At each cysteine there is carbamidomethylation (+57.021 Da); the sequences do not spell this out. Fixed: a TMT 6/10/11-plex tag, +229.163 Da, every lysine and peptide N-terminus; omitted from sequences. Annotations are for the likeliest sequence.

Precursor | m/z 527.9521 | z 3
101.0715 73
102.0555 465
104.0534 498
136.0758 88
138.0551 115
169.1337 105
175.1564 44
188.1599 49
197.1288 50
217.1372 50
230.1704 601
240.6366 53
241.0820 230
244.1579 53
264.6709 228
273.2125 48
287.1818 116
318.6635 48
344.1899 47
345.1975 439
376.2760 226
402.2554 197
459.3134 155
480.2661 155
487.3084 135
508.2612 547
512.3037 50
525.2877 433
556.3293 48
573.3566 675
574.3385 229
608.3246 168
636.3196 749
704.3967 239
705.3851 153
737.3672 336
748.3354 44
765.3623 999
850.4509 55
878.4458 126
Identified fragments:
b4	765.3623
b3	636.3196
y3	573.3566
cleaved tag	230.1704
b2	508.2612
imm M	104.0534
imm E	102.0555
b1	345.1975
a4	737.3672
y4	704.3967
y1	376.2760
a3	608.3246
y2	459.3134
a2	480.2661
b5	878.4458
y3^2	287.1818
imm Y	136.0758
imm Q	101.0715
a5	850.4509
y3-NH3	556.3293
y4-NH3^2	344.1899
b4-NH3	748.3354
Shortlist:
- DYQELMNT[Dehydrated]K (prob. 0.90)
Modifications: dehydration on T8; Formula: C64[13C]8H114N14[15N]2O21S; Calculated mass: 1580.8274 Da; Mass error: +4.4 ppm; Cleavages seen: 8 of 8; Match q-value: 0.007

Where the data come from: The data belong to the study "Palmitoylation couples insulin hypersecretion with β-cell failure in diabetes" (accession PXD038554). The specimen is from Mus musculus. The study asks how the depalmitoylation enzyme APT1 (Lypla1) shapes insulin secretion and β-cell failure in diabetes. Palmitoylated proteins were enriched by acyl-resin assisted capture from pancreatic islets of APT1 global knockout mice and profiled by TMT-labelled proteomics to find APT1 substrates, leading to Scamp1. Protease used: trypsin. These spectra were measured on Q Exactive HF.